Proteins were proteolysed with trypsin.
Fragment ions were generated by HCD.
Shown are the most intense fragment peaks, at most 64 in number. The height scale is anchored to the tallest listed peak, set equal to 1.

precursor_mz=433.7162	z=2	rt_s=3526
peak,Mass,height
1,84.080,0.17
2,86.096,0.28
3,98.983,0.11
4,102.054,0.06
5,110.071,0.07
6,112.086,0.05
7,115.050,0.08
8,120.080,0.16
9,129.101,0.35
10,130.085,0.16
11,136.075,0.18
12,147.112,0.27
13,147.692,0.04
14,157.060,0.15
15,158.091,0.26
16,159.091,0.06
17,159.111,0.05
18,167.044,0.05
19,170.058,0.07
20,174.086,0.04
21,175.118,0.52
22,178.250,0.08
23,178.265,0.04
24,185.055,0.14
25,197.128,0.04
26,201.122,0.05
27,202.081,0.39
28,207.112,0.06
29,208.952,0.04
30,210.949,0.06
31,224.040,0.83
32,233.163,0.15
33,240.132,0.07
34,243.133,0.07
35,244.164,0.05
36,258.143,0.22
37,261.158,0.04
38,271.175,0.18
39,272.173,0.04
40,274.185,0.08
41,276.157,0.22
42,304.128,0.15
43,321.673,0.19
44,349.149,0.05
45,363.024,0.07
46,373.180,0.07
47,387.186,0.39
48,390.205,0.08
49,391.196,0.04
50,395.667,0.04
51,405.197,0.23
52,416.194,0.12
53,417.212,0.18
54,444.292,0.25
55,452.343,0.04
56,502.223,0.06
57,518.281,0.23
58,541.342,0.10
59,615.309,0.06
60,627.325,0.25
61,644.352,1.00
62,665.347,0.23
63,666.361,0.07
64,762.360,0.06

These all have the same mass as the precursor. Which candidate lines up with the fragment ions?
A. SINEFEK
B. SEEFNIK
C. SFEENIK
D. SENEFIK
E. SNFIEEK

Option E, SNFIEEK.

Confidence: 0.99
Peak labels: 387.186 y3-H2O+ | 202.081 b2+ | 129.101 y1-H2O+ | 86.096 Imm-L/I | 147.112 y1+ | 665.347 y5+ | 518.281 y4+ | 405.197 y3+ | 276.157 y2+ | 258.143 y2-H2O+ | 84.080 Imm-K-NH3 | 130.085 y1-NH3+ | 120.080 Imm-F | 185.055 b2-NH3+ | 102.054 Imm-E | 762.360 y6-NH3+ | 349.149 b3+ | 174.086 a2+